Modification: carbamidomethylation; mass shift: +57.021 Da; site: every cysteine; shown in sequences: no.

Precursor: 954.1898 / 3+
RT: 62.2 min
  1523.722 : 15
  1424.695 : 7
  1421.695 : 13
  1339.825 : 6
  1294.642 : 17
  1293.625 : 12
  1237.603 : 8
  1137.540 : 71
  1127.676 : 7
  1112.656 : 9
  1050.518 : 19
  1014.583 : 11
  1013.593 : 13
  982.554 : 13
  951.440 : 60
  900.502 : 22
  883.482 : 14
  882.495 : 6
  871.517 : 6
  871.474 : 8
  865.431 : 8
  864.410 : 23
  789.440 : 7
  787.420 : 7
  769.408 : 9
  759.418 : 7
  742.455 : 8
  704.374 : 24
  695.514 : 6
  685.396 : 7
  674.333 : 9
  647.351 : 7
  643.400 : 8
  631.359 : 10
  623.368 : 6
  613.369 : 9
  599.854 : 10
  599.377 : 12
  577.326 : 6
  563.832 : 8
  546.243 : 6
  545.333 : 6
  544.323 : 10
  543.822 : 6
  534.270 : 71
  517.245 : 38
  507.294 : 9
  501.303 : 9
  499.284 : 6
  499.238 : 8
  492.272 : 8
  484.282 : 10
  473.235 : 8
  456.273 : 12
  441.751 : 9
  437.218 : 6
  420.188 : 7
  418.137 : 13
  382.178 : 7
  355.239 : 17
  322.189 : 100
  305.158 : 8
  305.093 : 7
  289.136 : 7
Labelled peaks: 322.189 is y2, 437.218 is y3, 534.270 is y4, 647.351 is y5, 704.374 is y6, 864.410 is y7, 951.440 is y8, 1050.518 is y9, 1137.540 is y10, 1293.625 is y12, 1421.695 is y14, 355.239 is b3, 484.282 is b4, 900.502 is b7, 1013.593 is b8, 507.294 is b8^2, 563.832 is b9^2, 613.369 is b10^2, 305.158 is y2-17, 420.188 is y3-17, 517.245 is y4-17, 674.333 is y13-17^2, 882.495 is b7-18, 883.482 is b7-17, 441.751 is b7-18^2, 289.136 is internal-CK, 305.093 is internal-SCG
Leading candidate: LLQECKKIIVLTGAGVSVSCGIPDFR 99%
PTMs: only the fixed ones | Formula: C126H214N34O37S2 | Calculated monoisotopic mass: 2859.5351 Da | Explained intensity: 65% | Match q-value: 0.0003 | Taxon: Homo sapiens | Residues whose order the peaks leave open: L1-Q3, C5-K7, L11-T12, G13-A14, G15-V16, F25-R26

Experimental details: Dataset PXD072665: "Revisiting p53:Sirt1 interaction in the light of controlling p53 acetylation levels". Sample: Homo sapiens. The study examines how the deacetylase Sirt1 binds and deacetylates the tumor suppressor p53, using recombinant proteins expressed in E. coli. Acetylated and non-acetylated p53 variants (monomeric, dimeric, tetrameric) were incubated with Sirt1 and analysed by native MS, time-resolved deacetylation LC-MS and DSBU cross-linking MS. The sample: material: recombinant Sirt1; treatment: DSBU cross-linking; extract: AspN and trypsin digest. Digestion was done with trypsin.